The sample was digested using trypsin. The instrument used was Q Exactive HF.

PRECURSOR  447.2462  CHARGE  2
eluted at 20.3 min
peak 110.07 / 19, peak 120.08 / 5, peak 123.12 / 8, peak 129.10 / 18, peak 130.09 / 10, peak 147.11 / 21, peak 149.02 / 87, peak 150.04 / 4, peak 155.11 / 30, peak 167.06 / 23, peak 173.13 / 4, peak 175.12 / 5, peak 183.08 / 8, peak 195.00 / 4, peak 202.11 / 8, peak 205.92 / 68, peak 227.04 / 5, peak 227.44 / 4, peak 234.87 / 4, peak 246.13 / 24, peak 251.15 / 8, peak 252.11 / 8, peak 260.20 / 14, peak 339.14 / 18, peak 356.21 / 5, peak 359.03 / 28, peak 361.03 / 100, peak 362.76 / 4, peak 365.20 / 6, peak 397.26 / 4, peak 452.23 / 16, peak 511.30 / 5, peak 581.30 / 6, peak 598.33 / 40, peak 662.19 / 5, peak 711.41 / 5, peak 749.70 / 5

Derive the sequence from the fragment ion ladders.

Converting the precursor at m/z 447.2462 (2+) to neutral mass gives 892.478 Da.

The y series is read from the C-terminus and starts from water plus a proton (19.018):
y1 147.11: +128.09 = K
y2 260.20: +113.09 = L/I
y3 397.26: +137.06 = H
y4 511.30: +114.04 = N
y5 598.33: +87.03 = S
y6 711.41: +113.08 = L/I
Interval from the last y ion to the full peptide (MH+): 182.08 = a stretch that the mass alone does not identify

These steps get as far as (182.08 Da)LSNHLK, leaving the gaps open. Each L may be isoleucine.

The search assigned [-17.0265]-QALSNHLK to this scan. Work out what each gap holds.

- [-17.0265]-QA: calculated 182.069, observed 182.08
Its calculated mass is 892.477 Da, and the precursor gives 892.478.

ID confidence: secure
Matched peaks:
- y1, 147.11
- y2, 260.20
- y3, 397.26
- y4, 511.30
- y5, 598.33
- y6, 711.41
- y6++, 356.21
- b2, 183.08
- y1-H2O, 129.10
- y1-NH3, 130.09
- y5-NH3, 581.30
- internal SNH, 339.14
- internal NHL, 365.20
- internal LSNH, 452.23
- imm(H), 110.07